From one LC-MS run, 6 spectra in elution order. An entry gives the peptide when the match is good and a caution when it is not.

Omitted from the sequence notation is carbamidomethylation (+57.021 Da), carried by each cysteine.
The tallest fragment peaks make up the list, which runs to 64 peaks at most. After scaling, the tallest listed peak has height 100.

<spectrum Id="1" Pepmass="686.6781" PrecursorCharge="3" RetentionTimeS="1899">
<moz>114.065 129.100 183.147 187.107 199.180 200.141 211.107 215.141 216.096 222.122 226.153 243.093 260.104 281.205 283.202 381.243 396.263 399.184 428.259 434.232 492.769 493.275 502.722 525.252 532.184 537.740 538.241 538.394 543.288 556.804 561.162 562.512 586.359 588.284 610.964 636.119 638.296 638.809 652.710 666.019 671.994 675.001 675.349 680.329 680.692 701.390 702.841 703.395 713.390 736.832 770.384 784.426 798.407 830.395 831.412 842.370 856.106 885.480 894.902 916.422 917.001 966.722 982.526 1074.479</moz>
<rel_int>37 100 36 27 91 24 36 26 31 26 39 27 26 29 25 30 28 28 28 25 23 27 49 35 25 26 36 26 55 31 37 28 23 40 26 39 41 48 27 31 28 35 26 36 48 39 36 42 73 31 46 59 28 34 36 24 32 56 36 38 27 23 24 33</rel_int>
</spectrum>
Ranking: {"ILATPPQEDAPSVDIANIR with a calcium ion in place of two protons (+37.947 Da); the site is not settled": "40%"}
Fragment matches: 586.359 = y_5 | 701.390 = y_6 | 492.769 = y_9^2 | 830.395 = y_15^2 | 916.422 = y_17^2 | 1074.479 = b_10 | 381.243 = b_4-18 | 199.180 = a_2 | 493.275 = y_9^2 iso1

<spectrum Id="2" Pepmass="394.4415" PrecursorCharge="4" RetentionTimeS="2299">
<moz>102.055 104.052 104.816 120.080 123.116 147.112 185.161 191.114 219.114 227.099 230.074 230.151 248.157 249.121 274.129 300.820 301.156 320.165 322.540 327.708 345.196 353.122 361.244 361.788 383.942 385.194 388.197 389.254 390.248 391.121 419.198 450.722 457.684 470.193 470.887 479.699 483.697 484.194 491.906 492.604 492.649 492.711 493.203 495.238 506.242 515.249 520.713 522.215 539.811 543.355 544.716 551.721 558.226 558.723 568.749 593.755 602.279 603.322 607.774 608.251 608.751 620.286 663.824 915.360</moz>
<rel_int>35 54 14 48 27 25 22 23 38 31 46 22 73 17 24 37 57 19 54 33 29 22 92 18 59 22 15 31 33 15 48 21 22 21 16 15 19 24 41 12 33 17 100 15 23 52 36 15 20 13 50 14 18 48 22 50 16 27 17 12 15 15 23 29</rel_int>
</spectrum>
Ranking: not identified

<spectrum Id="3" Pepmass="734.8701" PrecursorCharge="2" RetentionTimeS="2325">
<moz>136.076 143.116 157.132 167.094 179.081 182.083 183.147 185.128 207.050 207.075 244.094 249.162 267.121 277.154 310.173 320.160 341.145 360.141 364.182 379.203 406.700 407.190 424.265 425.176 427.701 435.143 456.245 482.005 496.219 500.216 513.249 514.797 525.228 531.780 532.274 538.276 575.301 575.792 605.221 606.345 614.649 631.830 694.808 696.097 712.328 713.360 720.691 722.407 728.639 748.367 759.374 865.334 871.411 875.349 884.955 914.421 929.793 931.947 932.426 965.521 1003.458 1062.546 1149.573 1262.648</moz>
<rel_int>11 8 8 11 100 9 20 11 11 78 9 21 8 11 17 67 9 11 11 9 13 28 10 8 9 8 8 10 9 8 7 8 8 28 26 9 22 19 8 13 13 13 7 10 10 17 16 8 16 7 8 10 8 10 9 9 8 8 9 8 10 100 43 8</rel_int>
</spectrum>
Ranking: {"[+43.0058]-YISPDQLADLYK": "35%"}
Fragment matches: 310.173 = y_2 | 538.276 = y_4 | 722.407 = y_6 | 1062.546 = y_9 | 531.780 = y_9^2 | 1149.573 = y_10 | 575.301 = y_10^2 | 1262.648 = y_11 | 631.830 = y_11^2 | 207.075 = b_1 | 320.160 = b_2 | 407.190 = b_3 | 914.421 = b_8-17 | 179.081 = a_1 | 379.203 = a_3 | 157.132 = internal LA-28 | 185.128 = internal LA | 244.094 = internal DQ | 277.154 = internal LY | 341.145 = internal PDQ | 136.076 = Imm-Y

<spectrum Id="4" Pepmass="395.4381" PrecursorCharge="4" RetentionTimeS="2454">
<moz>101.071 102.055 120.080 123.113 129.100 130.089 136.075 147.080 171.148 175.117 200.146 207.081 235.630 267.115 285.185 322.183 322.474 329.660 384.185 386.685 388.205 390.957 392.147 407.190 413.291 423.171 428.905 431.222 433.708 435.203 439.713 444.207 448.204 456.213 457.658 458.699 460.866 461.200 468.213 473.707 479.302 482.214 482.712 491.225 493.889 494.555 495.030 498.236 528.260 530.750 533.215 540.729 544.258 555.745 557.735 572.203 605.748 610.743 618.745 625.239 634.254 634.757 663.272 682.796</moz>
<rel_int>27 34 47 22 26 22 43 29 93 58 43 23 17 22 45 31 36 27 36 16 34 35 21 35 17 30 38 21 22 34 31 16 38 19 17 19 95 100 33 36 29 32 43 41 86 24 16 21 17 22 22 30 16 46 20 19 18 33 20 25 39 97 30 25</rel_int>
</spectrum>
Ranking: {"VVIGMDVAASEFFR plus a calcium ion in place of two protons (+37.947 Da), site not determined": "25%"}
Fragment matches: 175.117 = y_1 | 322.183 = y_2 | 482.712 = y_8^2 | 605.748 = y_10^2 | 634.254 = y_11^2 | 473.707 = y_8-18^2 | 625.239 = y_11-18^2 | 171.148 = a_2 | 120.080 = Imm-F

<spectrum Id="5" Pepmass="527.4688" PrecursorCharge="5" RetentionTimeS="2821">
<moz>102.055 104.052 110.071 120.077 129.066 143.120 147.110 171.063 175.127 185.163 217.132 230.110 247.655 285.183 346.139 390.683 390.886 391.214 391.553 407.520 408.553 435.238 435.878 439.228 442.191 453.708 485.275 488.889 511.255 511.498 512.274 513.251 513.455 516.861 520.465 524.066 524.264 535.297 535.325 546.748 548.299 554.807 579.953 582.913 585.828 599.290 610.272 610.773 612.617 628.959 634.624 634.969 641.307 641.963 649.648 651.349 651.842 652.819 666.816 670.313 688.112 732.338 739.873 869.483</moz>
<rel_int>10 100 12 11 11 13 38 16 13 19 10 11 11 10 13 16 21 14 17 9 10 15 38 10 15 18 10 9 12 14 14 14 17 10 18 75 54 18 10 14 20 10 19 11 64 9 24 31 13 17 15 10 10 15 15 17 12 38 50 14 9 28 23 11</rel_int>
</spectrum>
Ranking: {"VIHDNFGIVEGLMTTVHAITATQK with a potassium ion in place of a proton (+37.956 Da) (unlocalised)": "30%"}
Fragment matches: 147.110 = y_1 | 548.299 = y_5 | 869.483 = y_8 | 435.238 = y_8^2 | 535.297 = y_10^2 | 585.828 = y_11^2 | 390.886 = y_11^3 | 651.349 = y_12^2 | 579.953 = y_16^3 | 610.272 = b_11^2 | 666.816 = b_12^2 | 732.338 = b_13^2 | 634.624 = b_17^3 | 185.163 = a_2 | 524.066 = prec-17^5 | 230.110 = internal TQ | 439.228 = internal TTVH | 104.052 = Imm-M | 110.071 = Imm-H | 120.077 = Imm-F | 524.264 = prec-17^5 iso1 | 610.773 = b_11^2 iso1

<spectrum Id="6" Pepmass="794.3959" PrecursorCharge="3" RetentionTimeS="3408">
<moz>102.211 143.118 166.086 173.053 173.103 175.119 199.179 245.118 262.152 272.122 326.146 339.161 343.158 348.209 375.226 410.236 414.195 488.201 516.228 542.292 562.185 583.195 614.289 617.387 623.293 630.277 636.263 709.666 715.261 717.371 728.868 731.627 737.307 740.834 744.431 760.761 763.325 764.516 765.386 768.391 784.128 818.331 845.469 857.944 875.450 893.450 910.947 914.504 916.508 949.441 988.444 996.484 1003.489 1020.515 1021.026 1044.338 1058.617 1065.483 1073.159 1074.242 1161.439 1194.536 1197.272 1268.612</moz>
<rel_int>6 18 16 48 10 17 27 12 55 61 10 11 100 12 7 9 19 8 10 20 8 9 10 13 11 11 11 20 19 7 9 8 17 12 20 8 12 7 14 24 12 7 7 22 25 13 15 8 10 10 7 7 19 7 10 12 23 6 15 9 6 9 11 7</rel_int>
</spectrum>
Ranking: {"[+43.0058]-EVAAFAQFGSDLDAATQQLLSR": "90%"}
Fragment matches: 175.119 = y_1 | 262.152 = y_2 | 375.226 = y_3 | 744.431 = y_6 | 845.469 = y_7 | 916.508 = y_8 | 875.450 = y_16^2 | 910.947 = y_17^2 | 173.053 = b_1 | 272.122 = b_2 | 343.158 = b_3 | 414.195 = b_4 | 245.118 = y_2-17 | 728.868 = y_14-18^2 | 614.289 = b_6-18

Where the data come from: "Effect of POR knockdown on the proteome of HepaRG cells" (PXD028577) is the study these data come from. This one is from Homo sapiens. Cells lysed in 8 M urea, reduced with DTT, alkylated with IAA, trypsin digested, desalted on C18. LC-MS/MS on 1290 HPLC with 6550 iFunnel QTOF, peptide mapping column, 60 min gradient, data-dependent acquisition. The sample: strain: HepaRG; material: differentiated HepaRG cells. The protease here was trypsin. The data come from 6550 iFunnel Q-TOF LC/MS.